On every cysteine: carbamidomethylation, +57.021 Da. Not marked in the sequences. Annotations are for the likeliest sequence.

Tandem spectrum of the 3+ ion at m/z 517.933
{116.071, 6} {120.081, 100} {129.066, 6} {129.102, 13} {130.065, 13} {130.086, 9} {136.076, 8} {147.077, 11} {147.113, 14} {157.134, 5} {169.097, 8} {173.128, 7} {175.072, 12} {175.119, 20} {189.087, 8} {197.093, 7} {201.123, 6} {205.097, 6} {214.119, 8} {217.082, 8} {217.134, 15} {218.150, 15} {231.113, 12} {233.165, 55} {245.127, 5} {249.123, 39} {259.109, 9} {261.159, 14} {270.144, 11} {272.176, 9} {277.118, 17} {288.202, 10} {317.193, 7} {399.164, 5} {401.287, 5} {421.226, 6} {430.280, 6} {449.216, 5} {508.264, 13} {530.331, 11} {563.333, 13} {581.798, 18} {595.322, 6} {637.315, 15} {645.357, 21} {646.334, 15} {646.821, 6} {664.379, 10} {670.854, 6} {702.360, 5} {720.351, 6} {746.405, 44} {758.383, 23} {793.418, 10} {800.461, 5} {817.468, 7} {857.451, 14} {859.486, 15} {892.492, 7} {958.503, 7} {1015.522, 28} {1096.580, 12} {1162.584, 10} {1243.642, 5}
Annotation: {"immonium F": 120.081, "y_1-H2O": 129.102, "y_1-NH3": 130.086, "immonium Y": 136.076, "y_1": 147.113, "a_2": 233.165, "b_2": 261.159, "RYE internal": 449.216, "y_8++": 508.264, "y_9++": 581.798, "y_4": 595.322, "y_10-H2O++": 637.315, "y_5": 758.383, "y_6": 857.451, "y_7": 958.503, "y_8": 1015.522, "y_9": 1162.584}
Call: LFEFGTVYRYEK
ID confidence: 99%
Modifications: none
Elemental formula: C75H106N16O20
Monoisotopic mass: 1550.7769 Da
Intensity explained: 41%
Bonds covered: 8 of 11
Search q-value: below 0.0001
Protein match: Threonine--tRNA ligase (thrS, Q0RFD7)
Position in protein: 408-419
Protein's organism: Frankia alni
Precursor neutral mass: 1550.777 Da
Order not fixed by the main ion series: L1-F2, R9-E11
Probable second peptide in the scan: VNPFGFVETPYRK/3 at m/z 518.61, with b_2 214.119, y_4 563.333, y_5 664.379, y_6 793.418, y_7 892.492, y_9 1096.580, y_10 1243.642

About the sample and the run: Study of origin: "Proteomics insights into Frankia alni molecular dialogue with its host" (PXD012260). The biological source of the sample is Frankia alni ACN14a. The sample: strain: ACN14a. Protein cleavage by trypsin. The instrument was Q Exactive.